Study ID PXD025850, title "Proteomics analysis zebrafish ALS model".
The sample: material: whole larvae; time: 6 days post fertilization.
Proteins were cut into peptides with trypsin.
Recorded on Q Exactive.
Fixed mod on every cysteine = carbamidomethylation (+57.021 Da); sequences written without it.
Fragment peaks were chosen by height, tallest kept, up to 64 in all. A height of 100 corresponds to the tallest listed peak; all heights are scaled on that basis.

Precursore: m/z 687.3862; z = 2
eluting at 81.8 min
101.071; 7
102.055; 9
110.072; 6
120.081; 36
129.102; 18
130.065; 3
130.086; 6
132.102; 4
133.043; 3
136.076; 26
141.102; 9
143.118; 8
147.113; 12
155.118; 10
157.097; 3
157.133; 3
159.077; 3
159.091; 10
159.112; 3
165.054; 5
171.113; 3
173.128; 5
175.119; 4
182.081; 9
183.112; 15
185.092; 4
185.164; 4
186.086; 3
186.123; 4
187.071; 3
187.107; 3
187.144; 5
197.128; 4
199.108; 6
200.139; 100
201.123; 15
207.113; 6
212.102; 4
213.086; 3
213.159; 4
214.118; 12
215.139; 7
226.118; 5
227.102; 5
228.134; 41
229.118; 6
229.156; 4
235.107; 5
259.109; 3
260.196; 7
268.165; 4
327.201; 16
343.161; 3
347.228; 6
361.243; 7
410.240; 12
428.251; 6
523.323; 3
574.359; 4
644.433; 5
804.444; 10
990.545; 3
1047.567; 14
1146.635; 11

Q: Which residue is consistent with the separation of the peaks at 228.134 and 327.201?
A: A difference of 99.067 is observed; it matches valine (V), residue mass 99.068.

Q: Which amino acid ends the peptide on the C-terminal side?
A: K, that is, lysine.

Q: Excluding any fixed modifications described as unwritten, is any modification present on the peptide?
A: No, nothing to report.

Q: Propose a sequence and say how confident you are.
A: NIVGSVTENITVK
Chance of being right: 99%

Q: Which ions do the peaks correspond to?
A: {"y1": 147.113, "y3": 347.228, "y5": 574.359, "y7": 804.444, "y9": 990.545, "y10": 1047.567, "y11": 1146.635, "b2": 228.134, "b3": 327.201, "y1-H2O": 129.102, "y1-NH3": 130.086, "y2-NH3": 229.156, "a2": 200.139, "internal NITV": 428.251, "E immonium": 102.055}

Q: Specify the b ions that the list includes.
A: b2 and b3.

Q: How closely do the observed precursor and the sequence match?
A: That is an error of +1.2 ppm, since the calculated m/z is 687.3854.